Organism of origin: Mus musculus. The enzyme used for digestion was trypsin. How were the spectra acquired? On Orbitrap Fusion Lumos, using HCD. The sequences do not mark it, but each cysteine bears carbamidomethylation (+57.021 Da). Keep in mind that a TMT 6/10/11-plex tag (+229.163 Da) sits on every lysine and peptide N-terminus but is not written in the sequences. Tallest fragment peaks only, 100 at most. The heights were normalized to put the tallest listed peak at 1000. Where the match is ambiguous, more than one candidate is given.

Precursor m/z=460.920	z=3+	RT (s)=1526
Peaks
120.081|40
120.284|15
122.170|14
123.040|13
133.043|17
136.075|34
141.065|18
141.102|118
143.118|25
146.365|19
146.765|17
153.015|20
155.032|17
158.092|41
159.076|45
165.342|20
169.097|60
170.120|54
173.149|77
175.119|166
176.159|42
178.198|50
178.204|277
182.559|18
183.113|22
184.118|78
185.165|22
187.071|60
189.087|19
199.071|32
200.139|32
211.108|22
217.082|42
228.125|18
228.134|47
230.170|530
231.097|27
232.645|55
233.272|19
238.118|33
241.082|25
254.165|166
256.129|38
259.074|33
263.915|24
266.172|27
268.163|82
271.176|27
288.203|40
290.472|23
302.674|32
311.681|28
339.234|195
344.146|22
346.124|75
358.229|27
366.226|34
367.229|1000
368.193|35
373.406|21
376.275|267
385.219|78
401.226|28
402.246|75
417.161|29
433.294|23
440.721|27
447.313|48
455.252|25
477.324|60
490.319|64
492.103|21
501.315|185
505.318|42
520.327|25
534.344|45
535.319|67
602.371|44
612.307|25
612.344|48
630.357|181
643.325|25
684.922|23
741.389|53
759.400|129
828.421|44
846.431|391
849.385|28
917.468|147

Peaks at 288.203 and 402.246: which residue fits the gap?
The observed gap, 114.043, agrees with the residue mass of asparagine (N), 114.043.

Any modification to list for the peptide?
No.

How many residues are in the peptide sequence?
10 amino acid residues.

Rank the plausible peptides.
HPASEEVNLR, probability 99%

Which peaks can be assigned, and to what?
* 141.065 = AS-H2O internal
* 141.102 = PA-CO internal
* 158.092 = y1-NH3
* 159.076 = AS internal
* 169.097 = PA internal
* 175.119 = y1
* 184.118 = b1++
* 189.087 = SE-CO internal
* 199.071 = SE-H2O internal
* 200.139 = NL-CO internal
* 217.082 = SE internal
* 228.134 = NL internal
* 230.170 = tag ion
* 232.645 = b2++
* 238.118 = PAS-H2O internal
* 256.129 = PAS internal
* 268.163 = b3++
* 271.176 = y2-NH3
* 288.203 = y2
* 302.674 = b4-H2O++
* 311.681 = b4++
* 339.234 = a1
* 346.124 = SEE internal
* 367.229 = b1
* 385.219 = y3-NH3
* 402.246 = y3
* 417.161 = ASEE internal
* 440.721 = b6++
* 501.315 = y4
* 535.319 = b3
* 612.344 = y5-H2O
* 630.357 = y5
* 741.389 = y6-H2O
* 759.400 = y6
* 828.421 = y7-H2O
* 846.431 = y7
* 917.468 = y8

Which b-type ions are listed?
b1, b2, b3, b4 and b6.

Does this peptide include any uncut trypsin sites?
No, none.

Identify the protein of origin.
Protein mono-ADP-ribosyltransferase PARP4 (Parp4, E9PYK3), residues 325 to 334.